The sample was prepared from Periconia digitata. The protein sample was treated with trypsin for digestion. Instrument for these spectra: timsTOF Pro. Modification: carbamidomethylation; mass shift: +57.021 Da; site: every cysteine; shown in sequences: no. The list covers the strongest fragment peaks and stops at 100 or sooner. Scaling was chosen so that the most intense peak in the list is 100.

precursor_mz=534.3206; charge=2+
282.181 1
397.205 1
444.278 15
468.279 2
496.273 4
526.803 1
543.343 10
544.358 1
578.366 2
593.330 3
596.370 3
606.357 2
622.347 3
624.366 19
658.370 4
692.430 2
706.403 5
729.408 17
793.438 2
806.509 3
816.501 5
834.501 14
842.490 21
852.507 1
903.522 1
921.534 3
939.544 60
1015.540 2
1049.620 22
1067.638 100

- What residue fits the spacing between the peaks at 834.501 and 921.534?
  A residue mass of 87.032, that of serine (S), matches the observed gap of 87.033.

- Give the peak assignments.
  y4: 444.278
y5 +V: 543.343
y6 +D: 658.370
y7 +A: 729.408
y8 +L: 842.490
y9 +P: 939.544
b6: 624.366
b8 +PL: 834.501
b9 +S: 921.534
b6-H2O: 606.357
b9-H2O: 903.522
a6: 596.370
a8: 806.509
precursor: 1067.638
int. PLA: 282.181
int. PLAD: 397.205
int. PLADV: 496.273

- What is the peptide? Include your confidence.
  KPLADVPLSK, 99%

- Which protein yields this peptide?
  Fatty acid synthase subunit alpha (PDIGIT_LOCUS13350, A0A9W4UQV6), residues 158 to 167.